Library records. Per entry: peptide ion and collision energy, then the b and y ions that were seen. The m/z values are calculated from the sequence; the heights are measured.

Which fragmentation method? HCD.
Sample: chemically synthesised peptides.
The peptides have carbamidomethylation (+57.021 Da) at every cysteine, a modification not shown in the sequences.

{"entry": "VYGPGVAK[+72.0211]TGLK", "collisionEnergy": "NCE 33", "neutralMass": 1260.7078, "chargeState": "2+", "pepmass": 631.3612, "peakList": [[147.113,1243,"y1"],[260.197,242,"y2"],[263.139,1890,"b2"],[317.218,724,"y3"],[320.160,965,"b3"],[345.213,50,"y6^2"],[394.747,55,"y7^2"],[418.266,1831,"y4"],[471.785,7598,"y9^2"],[474.235,400,"b5"],[500.295,1960,"y10^2"],[573.303,208,"b6"],[581.827,279,"y11^2"],[618.382,2078,"y5"],[689.419,8174,"y6"],[788.488,1685,"y7"],[845.509,5186,"y8"],[942.562,3269,"y9"],[999.583,10000,"y10"],[1162.647,1076,"y11"]]}

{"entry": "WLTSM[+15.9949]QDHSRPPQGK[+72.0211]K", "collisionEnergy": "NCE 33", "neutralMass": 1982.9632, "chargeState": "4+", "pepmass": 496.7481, "peakList": [[147.113,5264,"y1"],[300.171,3386,"b2"],[404.250,6758,"y3"],[485.277,4832,"y8^2"],[499.581,1957,"y12^3"],[528.591,6099,"y13^3"],[553.807,10000,"y9^2"],[562.274,7432,"y14^3"],[675.350,5923,"y11^2"],[726.414,3586,"y6"],[792.383,4412,"y13^2"]]}

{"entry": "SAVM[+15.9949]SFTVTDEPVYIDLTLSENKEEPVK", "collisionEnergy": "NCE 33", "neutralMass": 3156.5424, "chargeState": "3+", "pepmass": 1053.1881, "peakList": [[147.113,8638,"y1"],[159.076,4943,"b2"],[258.145,10000,"b3"],[343.234,7047,"y3"],[405.180,6555,"b4"],[601.319,4988,"y5"],[751.391,9319,"y13^2"],[1059.532,7395,"y9"],[1172.616,3977,"y10"],[1273.663,4865,"y11"],[1380.635,5685,"b13"],[1386.747,4208,"y12"],[1501.774,6969,"y13"],[1771.809,6038,"b16"],[1974.043,3109,"y17"]]}

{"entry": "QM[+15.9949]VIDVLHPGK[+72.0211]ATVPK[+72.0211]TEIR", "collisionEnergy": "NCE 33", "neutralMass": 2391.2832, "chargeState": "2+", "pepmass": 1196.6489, "peakList": [[175.119,701,"y1"],[276.101,449,"b2"],[288.203,412,"y2"],[375.170,329,"b3"],[488.254,265,"b4"],[518.293,130,"y4"],[603.281,465,"b5"],[702.349,474,"b6"],[720.906,461,"y12^2"],[789.421,862,"b14^2"],[789.436,862,"y13^2"],[815.462,2278,"y6"],[895.512,548,"y15^2"],[914.531,295,"y7"],[952.492,478,"b8"],[1009.568,219,"y17^2"],[1015.578,682,"y8"],[1059.102,229,"y18^2"],[1086.615,815,"y9"],[1286.731,310,"y10"],[1343.753,953,"y11"],[1440.806,10000,"y12"],[1577.836,2341,"b14"],[1577.865,2341,"y13"],[1690.949,1000,"y14"],[1790.017,208,"y15"],[1905.044,321,"y16"]]}

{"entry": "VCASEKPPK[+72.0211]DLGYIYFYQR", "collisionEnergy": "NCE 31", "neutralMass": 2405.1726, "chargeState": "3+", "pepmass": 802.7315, "peakList": [[175.119,3325,"y1"],[303.178,696,"y2"],[386.687,1488,"b7^2"],[388.690,351,"y5^2"],[418.175,250,"b4"],[466.241,1464,"y3"],[547.218,224,"b5"],[613.309,3320,"y4"],[677.837,378,"b12^2"],[769.388,90,"y11^2"],[776.373,8745,"y5"],[817.914,1488,"y12^2"],[866.441,10000,"y13^2"],[869.419,327,"b8"],[889.457,5854,"y6"],[930.488,1829,"y14^2"],[1038.526,1989,"y16^2"],[1052.520,2783,"y7"],[1074.044,1497,"y17^2"],[1109.542,5693,"y8"],[1154.059,273,"y18^2"],[1184.562,661,"b10"],[1222.625,1353,"y9"],[1337.652,1141,"y10"],[1354.667,146,"b12"],[1537.769,296,"y11"],[1634.821,364,"y12"],[1731.874,1414,"y13"]]}

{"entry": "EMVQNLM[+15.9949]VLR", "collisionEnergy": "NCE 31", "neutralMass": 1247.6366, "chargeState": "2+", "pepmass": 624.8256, "peakList": [[175.119,7402,"y1"],[261.090,9785,"b2"],[288.203,3250,"y2"],[324.199,213,"y5^2"],[360.159,861,"b3"],[387.271,3098,"y3"],[445.250,2194,"y7^2"],[488.217,590,"b4"],[494.784,190,"y8^2"],[534.307,4351,"y4"],[560.304,581,"y9^2"],[647.391,2598,"y5"],[761.434,10000,"y6"],[862.380,131,"b7"],[889.492,8179,"y7"],[988.561,5527,"y8"],[1074.532,61,"b9"]]}

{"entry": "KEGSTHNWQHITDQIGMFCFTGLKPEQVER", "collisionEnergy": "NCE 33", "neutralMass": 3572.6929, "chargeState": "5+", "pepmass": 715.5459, "peakList": [[175.119,2173,"y1"],[258.145,322,"b2"],[304.162,264,"y2"],[315.166,188,"b3"],[379.196,857,"y6^2"],[443.243,652,"y7^2"],[488.582,173,"y12^3"],[528.296,1689,"y9^2"],[531.289,1292,"y4"],[537.605,360,"y13^3"],[578.820,4548,"y10^2"],[652.354,5142,"y11^2"],[704.330,247,"b18^3"],[710.342,200,"b12^2"],[732.369,6191,"y12^2"],[757.384,10000,"y6"],[805.903,4473,"y13^2"],[831.885,202,"b14^2"],[871.424,1152,"y14^2"],[885.479,2366,"y7"],[899.934,3977,"y15^2"],[956.476,414,"y16^2"],[998.563,408,"y8"],[1055.584,2140,"y9"],[1128.543,229,"y19^2"],[1156.632,1592,"y10"],[1303.700,468,"y11"],[1463.731,202,"y12"]]}

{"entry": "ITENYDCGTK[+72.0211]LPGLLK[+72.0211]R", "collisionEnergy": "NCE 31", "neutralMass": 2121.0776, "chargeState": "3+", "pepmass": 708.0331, "peakList": [[175.119,2495,"y1"],[215.139,754,"b2"],[244.663,255,"y3^2"],[375.235,481,"y2"],[378.242,5581,"y6^2"],[488.319,339,"y3"],[601.403,645,"y4"],[621.288,223,"b5"],[658.425,1338,"y5"],[736.315,434,"b6"],[755.477,10000,"y6"],[817.890,313,"b14^2"],[868.561,850,"y7"],[1068.678,182,"y8"],[1226.747,84,"y10"]]}

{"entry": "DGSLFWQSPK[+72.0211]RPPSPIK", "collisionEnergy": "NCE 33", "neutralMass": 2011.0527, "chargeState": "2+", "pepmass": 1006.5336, "peakList": [[147.113,934,"y1"],[260.088,3606,"b3"],[260.197,380,"y2"],[357.250,1393,"y3"],[373.172,1917,"b4"],[520.240,1700,"b5"],[589.848,367,"y10^2"],[638.387,2976,"y6"],[706.320,1057,"b6"],[746.917,1245,"y12^2"],[794.488,1351,"y7"],[820.451,969,"y13^2"],[834.378,368,"b7"],[876.993,253,"y14^2"],[921.410,493,"b8"],[949.020,969,"y16^2"],[994.604,392,"y8"],[1091.657,9175,"y9"],[1178.689,10000,"y10"],[1306.748,5737,"y11"],[1374.680,1561,"b11"],[1492.827,5439,"y12"],[1639.896,1885,"y13"],[1655.818,530,"b14"]]}

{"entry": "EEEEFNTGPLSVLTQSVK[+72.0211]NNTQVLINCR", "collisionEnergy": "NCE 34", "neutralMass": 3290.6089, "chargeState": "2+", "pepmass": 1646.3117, "peakList": [[175.119,7075,"y1"],[259.092,10000,"b2"],[388.135,3857,"b3"],[517.178,5068,"b4"],[664.246,2347,"b5"],[879.337,3362,"b7"],[936.358,1453,"b8"]]}

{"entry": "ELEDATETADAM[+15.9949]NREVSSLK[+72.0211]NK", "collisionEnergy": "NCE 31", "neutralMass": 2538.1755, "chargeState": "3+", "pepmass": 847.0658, "peakList": [[147.113,4368,"y1"],[243.134,3262,"b2"],[261.156,2937,"y2"],[372.177,443,"b3"],[461.272,567,"y3"],[487.203,2871,"b4"],[558.241,1209,"b5"],[574.356,471,"y4"],[623.841,96,"y10^2"],[697.359,161,"y11^2"],[732.877,1437,"y12^2"],[748.420,2480,"y6"],[790.391,2261,"y13^2"],[825.909,10000,"y14^2"],[876.433,2527,"y15^2"],[940.955,3831,"y16^2"],[991.478,4243,"y17^2"],[1026.997,1721,"y18^2"],[1084.510,3076,"y19^2"],[1140.021,800,"b20^2"],[1149.032,1879,"y20^2"],[1205.574,374,"y21^2"],[1464.748,1971,"y12"]]}